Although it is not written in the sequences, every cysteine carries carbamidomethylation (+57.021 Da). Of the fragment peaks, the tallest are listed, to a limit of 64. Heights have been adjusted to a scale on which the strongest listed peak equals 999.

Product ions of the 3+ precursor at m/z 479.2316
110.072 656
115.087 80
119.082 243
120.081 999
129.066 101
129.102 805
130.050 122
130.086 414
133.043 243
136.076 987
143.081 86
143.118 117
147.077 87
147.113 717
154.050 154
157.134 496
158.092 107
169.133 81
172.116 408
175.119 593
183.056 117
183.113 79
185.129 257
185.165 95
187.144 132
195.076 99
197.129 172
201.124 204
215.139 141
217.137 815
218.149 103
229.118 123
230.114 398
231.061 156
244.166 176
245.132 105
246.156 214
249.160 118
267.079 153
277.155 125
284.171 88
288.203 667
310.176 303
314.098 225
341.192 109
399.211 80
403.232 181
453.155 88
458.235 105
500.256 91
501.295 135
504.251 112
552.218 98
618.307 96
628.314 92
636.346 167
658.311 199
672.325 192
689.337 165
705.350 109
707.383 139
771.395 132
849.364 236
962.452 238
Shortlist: {"MITQLCANYGHK": "near certain, 99%"}
Mods: only the fixed ones
Molecular formula: C61H98N18O18S2
Error: -1.3 ppm
Backbone bonds with an ion: 9 of 11
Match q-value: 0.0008
Protein match: Probable pseudouridine-5'-phosphatase (LOC118262816, A0A2H1VEM3)
Species: Spodoptera frugiperda
Order not fixed by the main ion series: M1-I2, T3-Q4
Annotated peaks: y1 at 147.113; y2 at 284.171; y3 at 341.192; y4 at 504.251; y5 at 618.307; y6 at 689.337; y7 at 849.364; y8 at 962.452; b2 at 245.132; y1-H2O at 129.102; y1-NH3 at 130.086; a2 at 217.137; imm. H at 110.072; imm. C(cam) at 133.043; imm. Y at 136.076

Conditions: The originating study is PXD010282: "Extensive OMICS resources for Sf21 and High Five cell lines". Organisms in this study: Spodoptera frugiperda and Trichoplusia ni. Sample details: strain: Sf21; material: cells; extract: tryptic peptides, high pH reversed-phase prefractionated; method: MaxQuant Andromeda peak list, HCD FTMS. Protein digestion was performed with trypsin. Processing: isotope clusters collapsed and converted to charge 1; other peaks left as measured.